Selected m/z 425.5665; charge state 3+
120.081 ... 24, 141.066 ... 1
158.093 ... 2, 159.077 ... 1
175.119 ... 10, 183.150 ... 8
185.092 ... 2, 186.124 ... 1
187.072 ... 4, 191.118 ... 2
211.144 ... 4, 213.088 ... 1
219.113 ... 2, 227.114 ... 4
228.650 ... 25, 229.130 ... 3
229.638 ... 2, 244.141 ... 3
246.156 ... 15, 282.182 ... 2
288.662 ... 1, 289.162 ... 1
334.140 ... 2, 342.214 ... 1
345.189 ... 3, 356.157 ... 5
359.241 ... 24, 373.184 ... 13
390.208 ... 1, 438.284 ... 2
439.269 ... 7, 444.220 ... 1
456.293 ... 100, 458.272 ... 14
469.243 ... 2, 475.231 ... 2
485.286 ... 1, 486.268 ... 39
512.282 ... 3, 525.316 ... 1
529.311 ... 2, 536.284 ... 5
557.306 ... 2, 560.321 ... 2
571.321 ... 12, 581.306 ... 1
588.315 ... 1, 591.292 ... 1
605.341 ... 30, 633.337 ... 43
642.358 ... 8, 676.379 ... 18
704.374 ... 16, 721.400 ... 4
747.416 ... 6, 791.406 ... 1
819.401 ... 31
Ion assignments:
175.12 → y1
246.16 → y2
359.24 → y3
456.29 → y4
228.65 → y4^2
571.32 → y5
642.36 → y6
244.14 → b2
373.18 → b3
486.27 → b4
633.34 → b5
704.37 → b6
819.40 → b7
158.09 → y1-17
229.13 → y2-17
342.21 → y3-17
438.28 → y4-18
439.27 → y4-17
227.11 → b2-17
356.16 → b3-17
469.24 → b4-17
345.19 → a3
458.27 → a4
605.34 → a5
676.38 → a6
791.41 → a7
159.08 → internal-AD-28
183.15 → internal-PI-28
185.09 → internal-DP-28
187.07 → internal-AD
191.12 → internal-FA-28
211.14 → internal-PI
213.09 → internal-DP
219.11 → internal-FA
282.18 → internal-PIA
334.14 → internal-FAD
120.08 → Imm-F
Putative IDs: {"SRELFADPIAR": "99%"}
Mods: none
Calculated monoisotopic mass: 1273.6779 Da
Precursor mass error: -0.2 ppm
Intensity explained: 92%
Cleavages seen: 9 of 10
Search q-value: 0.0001
Protein: Phosphoglycerate kinase (LOC113494495, A0A7E5VK45)
Protein positions: 318-328
Measured neutral mass: 1273.678 Da
Order taken from the database: S1-R2

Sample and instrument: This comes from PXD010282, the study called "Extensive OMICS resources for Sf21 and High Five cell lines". Species in the dataset: Spodoptera frugiperda and Trichoplusia ni. Experimental condition: strain: High Five; material: cells; extract: tryptic peptides, high pH reversed-phase prefractionated; method: MaxQuant Andromeda peak list, HCD FTMS. Proteins were subjected to digestion with trypsin. Fragment peaks have been charge-reduced to 1+ wherever their charge could be determined.